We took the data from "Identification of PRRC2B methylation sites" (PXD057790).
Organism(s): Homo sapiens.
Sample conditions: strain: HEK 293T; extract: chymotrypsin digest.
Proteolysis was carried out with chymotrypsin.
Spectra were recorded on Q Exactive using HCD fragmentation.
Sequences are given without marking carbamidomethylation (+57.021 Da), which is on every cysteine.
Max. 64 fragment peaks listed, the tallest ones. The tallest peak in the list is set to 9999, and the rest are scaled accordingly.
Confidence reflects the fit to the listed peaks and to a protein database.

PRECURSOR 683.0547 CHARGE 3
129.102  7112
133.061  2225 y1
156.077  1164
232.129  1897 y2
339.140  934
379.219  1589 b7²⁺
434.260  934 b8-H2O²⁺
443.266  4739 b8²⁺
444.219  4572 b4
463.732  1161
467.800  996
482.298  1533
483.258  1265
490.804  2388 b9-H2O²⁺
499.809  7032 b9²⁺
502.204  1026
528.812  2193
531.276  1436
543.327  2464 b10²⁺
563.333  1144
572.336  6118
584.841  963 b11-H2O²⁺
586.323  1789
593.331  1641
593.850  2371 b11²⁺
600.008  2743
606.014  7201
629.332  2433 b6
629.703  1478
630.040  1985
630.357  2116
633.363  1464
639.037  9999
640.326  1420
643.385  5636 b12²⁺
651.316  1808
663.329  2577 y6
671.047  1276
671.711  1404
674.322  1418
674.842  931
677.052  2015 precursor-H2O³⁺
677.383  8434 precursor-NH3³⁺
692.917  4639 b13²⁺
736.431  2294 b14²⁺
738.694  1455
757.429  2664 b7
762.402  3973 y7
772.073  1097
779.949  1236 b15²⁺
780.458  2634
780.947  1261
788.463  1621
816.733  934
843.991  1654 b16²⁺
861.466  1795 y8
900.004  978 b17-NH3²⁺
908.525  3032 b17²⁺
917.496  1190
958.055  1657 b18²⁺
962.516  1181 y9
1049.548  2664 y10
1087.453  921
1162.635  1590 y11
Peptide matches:
#1 RATDGKKKISTVVSSKEVN | confident, 99%
PTMs: none
Chemical formula: C86H155N27O30
Calculated monoisotopic mass: 2046.1433 Da
Matched intensity: 52%
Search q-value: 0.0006
Protein's organism: Homo sapiens
Precursor neutral mass: 2046.142 Da
Order taken from the database: R1-D4, G5-K6